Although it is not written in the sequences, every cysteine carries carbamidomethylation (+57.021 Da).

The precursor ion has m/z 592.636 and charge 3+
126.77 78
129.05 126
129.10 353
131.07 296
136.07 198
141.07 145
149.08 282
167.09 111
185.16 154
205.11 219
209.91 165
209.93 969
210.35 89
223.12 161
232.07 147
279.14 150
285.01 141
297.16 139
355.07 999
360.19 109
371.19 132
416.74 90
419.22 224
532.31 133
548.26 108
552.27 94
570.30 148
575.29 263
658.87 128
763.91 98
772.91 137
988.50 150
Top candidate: unknown

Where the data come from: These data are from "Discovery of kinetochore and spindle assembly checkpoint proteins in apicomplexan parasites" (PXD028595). Biological source: Plasmodium berghei anka. The study seeks kinetochore and spindle assembly checkpoint proteins in apicomplexan parasites, which lack most canonical kinetochore components. Tagged candidate proteins in Plasmodium berghei were immunoprecipitated and their interacting partners identified by LC-MS/MS, leading to nine new apicomplexan kinetochore proteins. Conditions of this sample: strain: ANKA; extract: immunoprecipitation (on-bead digest). Note that the instrument was Q Exactive HF.